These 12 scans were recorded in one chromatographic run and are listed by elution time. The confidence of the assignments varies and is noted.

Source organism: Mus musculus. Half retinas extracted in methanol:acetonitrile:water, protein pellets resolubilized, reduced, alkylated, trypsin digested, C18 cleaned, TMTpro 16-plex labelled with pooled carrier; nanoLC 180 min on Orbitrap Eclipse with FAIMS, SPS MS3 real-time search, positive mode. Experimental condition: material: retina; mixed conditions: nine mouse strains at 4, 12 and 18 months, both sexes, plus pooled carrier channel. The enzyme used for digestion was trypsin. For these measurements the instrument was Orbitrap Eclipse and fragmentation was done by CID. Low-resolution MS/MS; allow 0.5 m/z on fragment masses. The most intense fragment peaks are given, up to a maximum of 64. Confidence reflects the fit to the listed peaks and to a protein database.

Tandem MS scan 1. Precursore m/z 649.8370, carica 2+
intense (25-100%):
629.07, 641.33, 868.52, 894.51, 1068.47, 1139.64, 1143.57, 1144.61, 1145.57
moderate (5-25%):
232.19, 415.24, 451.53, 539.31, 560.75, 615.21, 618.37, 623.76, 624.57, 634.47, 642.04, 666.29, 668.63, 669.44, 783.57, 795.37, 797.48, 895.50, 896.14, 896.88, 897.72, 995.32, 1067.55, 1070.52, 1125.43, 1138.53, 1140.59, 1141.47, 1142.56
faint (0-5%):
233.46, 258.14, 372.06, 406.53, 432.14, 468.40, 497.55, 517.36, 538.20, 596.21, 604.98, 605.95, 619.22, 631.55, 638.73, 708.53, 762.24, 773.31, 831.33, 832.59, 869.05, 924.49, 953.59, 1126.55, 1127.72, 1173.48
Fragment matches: [(232.19, "y(2)"), (517.36, "y(5)"), (831.33, "y(8)"), (468.40, "b(1)"), (539.31, "b(2)"), (1067.55, "b(7)"), (924.49, "a(6)")]
Best candidate: (+304.21)-YAENIGDGR
Reliability: toss-up, 60%
Competing matches: -

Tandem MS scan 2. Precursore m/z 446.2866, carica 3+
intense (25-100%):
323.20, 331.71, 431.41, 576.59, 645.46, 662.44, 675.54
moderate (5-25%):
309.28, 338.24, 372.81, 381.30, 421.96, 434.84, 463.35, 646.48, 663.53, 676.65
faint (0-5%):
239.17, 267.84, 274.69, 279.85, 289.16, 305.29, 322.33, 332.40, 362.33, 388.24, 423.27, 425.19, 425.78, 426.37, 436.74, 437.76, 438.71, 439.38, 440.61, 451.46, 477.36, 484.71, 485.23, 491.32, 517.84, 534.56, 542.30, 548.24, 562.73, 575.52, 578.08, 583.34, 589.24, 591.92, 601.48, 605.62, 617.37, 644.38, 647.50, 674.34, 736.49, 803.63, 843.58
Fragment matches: [(274.69, "y(2)++"), (662.44, "y(4)"), (331.71, "y(4)++"), (437.76, "y(6)++"), (463.35, "b(2)"), (675.54, "b(4)"), (338.24, "b(4)++"), (434.84, "b(7)-H2O++"), (663.53, "y(4) 13C"), (676.65, "b(4) 13C")]
Best candidate: (+304.21)-GTVLGGPK(+304.21)
Reliability: near certain, 99%
Competing matches: -
Molecular formula: C48[13C]14H107N11[15N]4O16; Monoisotopic mass: 1335.8371 Da; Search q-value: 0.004; From protein: Cathepsin B (Ctsb, P10605); Species: Mus musculus; Termini: one end was not made by the enzyme; Residues whose order the peaks leave open: G1-T2, V3-L4, P7-K8

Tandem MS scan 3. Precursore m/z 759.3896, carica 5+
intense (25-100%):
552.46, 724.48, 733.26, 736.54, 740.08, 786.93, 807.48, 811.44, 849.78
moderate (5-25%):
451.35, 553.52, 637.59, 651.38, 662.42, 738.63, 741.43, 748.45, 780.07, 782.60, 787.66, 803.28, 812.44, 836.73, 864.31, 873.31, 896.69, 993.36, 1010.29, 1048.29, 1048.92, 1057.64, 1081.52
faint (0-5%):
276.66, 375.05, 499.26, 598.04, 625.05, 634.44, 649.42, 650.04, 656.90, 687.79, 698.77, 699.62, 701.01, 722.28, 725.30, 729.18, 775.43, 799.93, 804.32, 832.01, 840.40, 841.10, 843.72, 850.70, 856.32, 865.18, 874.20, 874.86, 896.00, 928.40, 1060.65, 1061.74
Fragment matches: [(451.35, "y(1)"), (552.46, "y(2)"), (651.38, "y(3)"), (649.42, "b(3)"), (993.36, "b(12)++"), (1057.64, "b(13)++"), (849.78, "b(14)+++"), (873.31, "b(15)+++"), (1081.52, "b(20)+++ or y(20)-NH3+++"), (740.08, "precursor-H3PO4^5"), (553.52, "y(2) 13C")]
Best candidate: (+304.21)-ETNVSK(+304.21)EDTDQEEK(+304.21)AS(+79.97)NEDVTK(+304.21)
Reliability: very likely, 85%
Competing matches: -
Molecular formula: C131[13C]28H263N32[15N]8O62P; Monoisotopic mass: 3791.9096 Da; From protein: PC4 and SFRS1-interacting protein (Psip1, Q99JF8); Species: Mus musculus; Residues whose order the peaks leave open: E1-N3, V4-E12, S16-D19

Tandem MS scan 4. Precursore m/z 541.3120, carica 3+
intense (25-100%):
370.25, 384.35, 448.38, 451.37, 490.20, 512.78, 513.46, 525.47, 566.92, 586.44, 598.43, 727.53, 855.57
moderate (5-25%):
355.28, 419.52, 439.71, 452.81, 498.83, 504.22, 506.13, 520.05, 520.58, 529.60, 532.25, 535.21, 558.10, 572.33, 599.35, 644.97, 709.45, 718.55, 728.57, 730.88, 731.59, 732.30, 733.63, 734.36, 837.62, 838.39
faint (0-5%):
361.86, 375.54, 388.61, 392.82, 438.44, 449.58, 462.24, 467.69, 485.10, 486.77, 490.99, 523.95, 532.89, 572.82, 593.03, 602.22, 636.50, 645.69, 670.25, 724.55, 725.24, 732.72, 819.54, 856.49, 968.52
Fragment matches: none
Best candidate: unknown

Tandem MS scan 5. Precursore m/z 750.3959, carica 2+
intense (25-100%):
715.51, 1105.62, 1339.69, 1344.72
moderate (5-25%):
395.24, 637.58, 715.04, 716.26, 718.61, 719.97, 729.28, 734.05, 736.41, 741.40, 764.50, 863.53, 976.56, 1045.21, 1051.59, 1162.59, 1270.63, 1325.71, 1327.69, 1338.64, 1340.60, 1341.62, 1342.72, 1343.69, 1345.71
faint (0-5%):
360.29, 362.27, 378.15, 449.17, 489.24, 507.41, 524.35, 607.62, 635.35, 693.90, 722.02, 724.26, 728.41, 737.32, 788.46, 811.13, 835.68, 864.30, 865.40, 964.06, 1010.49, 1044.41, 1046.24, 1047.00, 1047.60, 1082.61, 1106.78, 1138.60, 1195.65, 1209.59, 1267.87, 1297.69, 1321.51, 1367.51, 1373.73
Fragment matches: [(395.24, "y(3)"), (524.35, "y(4)"), (736.41, "y(6)"), (865.40, "y(7)"), (1051.59, "y(8)"), (1138.60, "y(9)"), (362.27, "b(1)"), (449.17, "b(2)"), (635.35, "b(3)"), (764.50, "b(4)"), (863.53, "b(5)"), (976.56, "b(6)"), (1105.62, "b(7)"), (1162.59, "b(8)"), (1325.71, "b(9)"), (378.15, "y(3)-NH3"), (1297.69, "a(9)"), (741.40, "precursor-H2O++"), (737.32, "y(6) 13C"), (1106.78, "b(7) 13C")]
Best candidate: (+304.21)-GSWEVIEGYR
Reliability: near certain, 99%
Competing matches: -
Molecular formula: C62[13C]7H103N15[15N]2O20; Monoisotopic mass: 1498.7741 Da; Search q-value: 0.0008; From protein: Glutamate dehydrogenase 1, mitochondrial (Glud1, P26443); Species: Mus musculus; Termini: one end was not made by the enzyme; Residues whose order the peaks leave open: none

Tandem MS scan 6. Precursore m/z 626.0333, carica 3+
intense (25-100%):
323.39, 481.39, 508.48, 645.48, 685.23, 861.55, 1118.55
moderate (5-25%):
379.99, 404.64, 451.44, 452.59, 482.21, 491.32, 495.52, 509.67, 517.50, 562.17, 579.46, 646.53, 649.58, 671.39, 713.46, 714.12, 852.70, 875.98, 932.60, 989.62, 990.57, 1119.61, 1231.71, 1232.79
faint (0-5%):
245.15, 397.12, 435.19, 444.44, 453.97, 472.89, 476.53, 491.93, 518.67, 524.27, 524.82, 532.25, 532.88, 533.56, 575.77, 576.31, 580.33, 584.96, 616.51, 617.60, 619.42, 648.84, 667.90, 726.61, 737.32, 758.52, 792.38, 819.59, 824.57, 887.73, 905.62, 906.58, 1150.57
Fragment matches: [(451.44, "y(1)"), (508.48, "y(2)"), (645.48, "y(3)"), (323.39, "y(3)++"), (758.52, "y(4)"), (379.99, "y(4)++"), (887.73, "y(5)"), (444.44, "y(5)++"), (517.50, "b(2)"), (989.62, "b(6)"), (495.52, "b(6)++"), (1118.55, "b(7)"), (1231.71, "b(8)"), (685.23, "b(9)++"), (713.46, "b(10)++"), (452.59, "y(1) 13C"), (509.67, "y(2) 13C"), (990.57, "b(6) 13C"), (1119.61, "b(7) 13C")]
Best candidate: (+304.21)-VLED(-18.01)FVEIHGK(+304.21)
Reliability: likely, 80%
Competing matches: -

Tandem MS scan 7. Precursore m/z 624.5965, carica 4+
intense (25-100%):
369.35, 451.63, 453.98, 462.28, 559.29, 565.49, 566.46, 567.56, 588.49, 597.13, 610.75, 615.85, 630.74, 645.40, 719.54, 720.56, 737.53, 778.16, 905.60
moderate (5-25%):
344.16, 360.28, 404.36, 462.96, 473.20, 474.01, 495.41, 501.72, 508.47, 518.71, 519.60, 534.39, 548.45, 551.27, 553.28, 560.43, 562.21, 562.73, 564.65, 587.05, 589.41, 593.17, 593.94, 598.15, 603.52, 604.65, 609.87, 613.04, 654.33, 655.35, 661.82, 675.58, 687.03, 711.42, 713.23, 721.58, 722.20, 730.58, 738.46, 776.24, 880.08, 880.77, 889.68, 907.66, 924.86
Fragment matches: [(451.63, "y(1)"), (508.47, "y(2)"), (737.53, "y(4)"), (675.58, "y(9)++"), (776.24, "y(11)++"), (404.36, "b(1)"), (719.54, "b(4)"), (630.74, "b(9)++"), (687.03, "b(10)++"), (730.58, "b(11)++"), (905.60, "y(5)-H2O"), (778.16, "b(12)-H2O++"), (880.08, "b(13)++ or y(13)-H2O++"), (720.56, "b(4) 13C"), (738.46, "y(4) 13C")]
Best candidate: (+304.21)-VSIDPESNIISIWNN(+0.98)GK(+304.21)
Reliability: very likely, 85%
Competing matches: (+304.21)-VSIDPESNIISIWN(+0.98)NGK(+304.21) [long shot, 15%]
Molecular formula: C99[13C]14H181N23[15N]4O35; Monoisotopic mass: 2494.3564 Da; From protein: DNA topoisomerase 2-beta (Top2b, Q64511); Species: Mus musculus; Residues whose order the peaks leave open: S2-D4, P5-E6, S7-N8, I12-W13, N14-N15

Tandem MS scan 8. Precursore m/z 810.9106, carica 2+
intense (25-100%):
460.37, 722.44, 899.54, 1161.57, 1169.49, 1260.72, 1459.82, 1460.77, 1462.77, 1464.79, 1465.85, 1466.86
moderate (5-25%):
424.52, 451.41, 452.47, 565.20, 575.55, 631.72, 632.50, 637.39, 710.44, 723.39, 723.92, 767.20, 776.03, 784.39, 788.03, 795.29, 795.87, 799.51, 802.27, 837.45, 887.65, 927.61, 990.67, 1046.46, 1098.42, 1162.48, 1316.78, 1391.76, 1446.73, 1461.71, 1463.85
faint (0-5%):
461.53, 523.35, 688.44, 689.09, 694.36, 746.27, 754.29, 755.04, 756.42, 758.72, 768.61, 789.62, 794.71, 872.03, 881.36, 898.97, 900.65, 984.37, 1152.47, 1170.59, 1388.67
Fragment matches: [(460.37, "y(3)"), (722.44, "y(5)"), (837.45, "y(6)"), (984.37, "y(7)"), (1098.42, "y(8)"), (1169.49, "y(9)"), (452.47, "b(1)"), (523.35, "b(2)"), (637.39, "b(3)"), (784.39, "b(4)"), (899.54, "b(5)"), (1046.46, "b(6)"), (1161.57, "b(7)"), (1260.72, "b(8)"), (1446.73, "b(9)"), (1152.47, "y(9)-NH3"), (881.36, "b(5)-H2O"), (424.52, "a(1)"), (756.42, "a(4)"), (802.27, "precursor-H2O++"), (461.53, "y(3) 13C"), (723.39, "y(5) 13C"), (900.65, "b(5) 13C"), (1162.48, "b(7) 13C"), (1170.59, "y(9) 13C")]
Best candidate: (+304.21)-FANFDFDVWR
Reliability: near certain, 99%
Competing matches: -
Molecular formula: C72[13C]7H106N16[15N]2O19; Monoisotopic mass: 1619.8057 Da; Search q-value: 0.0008; From protein: Microtubule-actin cross-linking factor 1, isoforms 6/7 (Macf1, Q69ZZ9); Species: Mus musculus; Termini: one end was not made by the enzyme; Residues whose order the peaks leave open: none

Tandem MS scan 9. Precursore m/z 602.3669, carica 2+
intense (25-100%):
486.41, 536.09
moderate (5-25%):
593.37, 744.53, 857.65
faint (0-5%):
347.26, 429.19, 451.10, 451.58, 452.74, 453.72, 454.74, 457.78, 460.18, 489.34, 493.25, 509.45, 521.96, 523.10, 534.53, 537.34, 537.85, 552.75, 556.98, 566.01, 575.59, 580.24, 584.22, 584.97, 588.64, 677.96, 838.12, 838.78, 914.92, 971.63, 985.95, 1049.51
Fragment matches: [(347.26, "y(4)"), (460.18, "y(5)"), (489.34, "b(2)"), (744.53, "b(5)"), (857.65, "b(6)"), (971.63, "b(8)"), (593.37, "precursor-H2O++")]
Best candidate: (+304.21)-LAAAILGGVD
Reliability: very likely, 90%
Competing matches: -
Molecular formula: C48[13C]7H95N11[15N]2O16; Monoisotopic mass: 1202.7195 Da; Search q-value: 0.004; Termini: one end was not made by the enzyme; Residues whose order the peaks leave open: L1-A2, A3-I5, V9-D10

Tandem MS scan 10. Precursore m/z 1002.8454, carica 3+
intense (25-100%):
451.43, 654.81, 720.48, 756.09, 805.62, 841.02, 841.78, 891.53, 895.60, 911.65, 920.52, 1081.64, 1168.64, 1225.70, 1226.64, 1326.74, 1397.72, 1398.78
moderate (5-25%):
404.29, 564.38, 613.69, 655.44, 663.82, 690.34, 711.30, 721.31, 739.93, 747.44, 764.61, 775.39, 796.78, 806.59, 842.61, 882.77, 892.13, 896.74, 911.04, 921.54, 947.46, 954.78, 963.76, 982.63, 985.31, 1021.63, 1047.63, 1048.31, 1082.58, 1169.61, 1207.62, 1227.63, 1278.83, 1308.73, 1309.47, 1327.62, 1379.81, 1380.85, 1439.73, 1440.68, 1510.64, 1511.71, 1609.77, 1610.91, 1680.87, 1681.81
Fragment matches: [(451.43, "y(1)"), (564.38, "y(2)"), (895.60, "y(5)"), (1081.64, "y(6)"), (1168.64, "y(7)"), (1225.70, "y(8)"), (613.69, "y(8)++"), (1326.74, "y(9)"), (1397.72, "y(10)"), (404.29, "b(1)"), (764.61, "b(4)"), (920.52, "b(6)"), (1021.63, "b(7)"), (654.81, "b(10)++"), (1439.73, "b(11)"), (720.48, "b(11)++"), (1510.64, "b(12)"), (756.09, "b(12)++"), (1609.77, "b(13)"), (805.62, "b(13)++"), (1680.87, "b(14)"), (841.02, "b(14)++"), (891.53, "b(15)++"), (963.76, "b(17)++"), (1278.83, "b(22)++"), (1379.81, "y(10)-H2O"), (739.93, "y(11)-H2O++"), (911.04, "b(16)-H2O++"), (1047.63, "b(18)-H2O++"), (1308.73, "b(10) or y(9)-H2O"), (896.74, "y(5) 13C"), (921.54, "b(6) 13C"), (1082.58, "y(6) 13C"), (1169.61, "y(7) 13C"), (1226.64, "y(8) 13C"), (1327.62, "y(9) 13C"), (1380.85, "y(10)-H2O 13C"), (1398.78, "y(10) 13C"), (1440.68, "b(11) 13C"), (1610.91, "b(13) 13C"), (1681.81, "b(14) 13C")]
Best candidate: (+304.21)-VSC(+57.02)LGVTDDGMAVATGSWD(-18.01)SFLK(+304.21)
Reliability: toss-up, 60%
Competing matches: (+304.21)-VSC(+57.02)LGVTDDGMAVATGSWDS(-18.01)FLK(+304.21) [long shot, 20%]

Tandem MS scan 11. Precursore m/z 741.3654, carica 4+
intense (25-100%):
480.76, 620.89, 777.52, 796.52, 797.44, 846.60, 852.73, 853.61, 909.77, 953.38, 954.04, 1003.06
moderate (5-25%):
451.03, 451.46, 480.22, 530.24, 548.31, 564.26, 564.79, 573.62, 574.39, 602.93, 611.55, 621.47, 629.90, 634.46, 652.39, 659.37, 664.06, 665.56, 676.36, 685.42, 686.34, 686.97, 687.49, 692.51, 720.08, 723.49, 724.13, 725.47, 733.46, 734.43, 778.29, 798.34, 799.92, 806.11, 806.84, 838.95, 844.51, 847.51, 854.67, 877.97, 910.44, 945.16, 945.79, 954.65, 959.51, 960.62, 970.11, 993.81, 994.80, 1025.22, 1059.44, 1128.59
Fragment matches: [(634.46, "y(5)"), (796.52, "y(14)++"), (852.73, "y(15)++"), (909.77, "y(16)++"), (953.38, "y(17)++"), (1059.44, "y(19)++"), (733.46, "b(4)"), (846.60, "b(5)"), (959.51, "b(6)"), (847.51, "b(5) 13C"), (960.62, "b(6) 13C")]
Best candidate: (+304.21)-EALDIIVSLLDEHGQGGNYYEDAH
Reliability: very likely, 90%
Competing matches: -
Molecular formula: C124[13C]7H197N31[15N]2O45; Monoisotopic mass: 2961.4317 Da; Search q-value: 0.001; From protein: Secernin-1 (Scrn1, Q9CZC8); Species: Mus musculus; Termini: one end was not made by the enzyme; Residues whose order the peaks leave open: E1-D4, D11-Y19, Y20-H24

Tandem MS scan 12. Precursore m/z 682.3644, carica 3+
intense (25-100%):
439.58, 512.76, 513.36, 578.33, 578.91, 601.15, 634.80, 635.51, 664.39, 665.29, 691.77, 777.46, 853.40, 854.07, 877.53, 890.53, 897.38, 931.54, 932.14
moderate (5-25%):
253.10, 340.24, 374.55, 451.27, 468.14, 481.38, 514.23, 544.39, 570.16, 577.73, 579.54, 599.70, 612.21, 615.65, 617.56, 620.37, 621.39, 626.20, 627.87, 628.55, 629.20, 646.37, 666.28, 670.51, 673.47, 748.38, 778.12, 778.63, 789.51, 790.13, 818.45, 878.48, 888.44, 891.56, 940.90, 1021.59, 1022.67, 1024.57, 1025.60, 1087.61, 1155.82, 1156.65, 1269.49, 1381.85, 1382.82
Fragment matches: [(253.10, "y(2)"), (340.24, "y(3)"), (468.14, "y(5)"), (664.39, "y(7)"), (777.46, "y(8)"), (890.53, "y(9)"), (1021.59, "y(10)"), (620.37, "b(3)"), (748.38, "b(4)"), (877.53, "b(5)"), (1024.57, "b(6)"), (578.33, "b(7)++"), (634.80, "b(8)++"), (1381.85, "b(9)"), (691.77, "b(9)++"), (789.51, "b(11)++"), (818.45, "b(12)++"), (853.40, "b(13)++"), (897.38, "b(14)++"), (940.90, "b(15)++"), (451.27, "y(5)-NH3"), (646.37, "y(7)-H2O"), (931.54, "b(15)-H2O++"), (665.29, "y(7) 13C"), (878.48, "b(5) 13C"), (891.56, "y(9) 13C"), (1025.60, "b(6) 13C"), (1382.82, "b(9) 13C")]
Best candidate: (+304.21)-LAMQEFMILPVGASSF
Reliability: near certain, 99%
Competing matches: -
Molecular formula: C88[13C]7H150N18[15N]2O25S2; Monoisotopic mass: 2044.0698 Da; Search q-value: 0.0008; Termini: one end was not made by the enzyme; Residues whose order the peaks leave open: L1-M3, P10-V11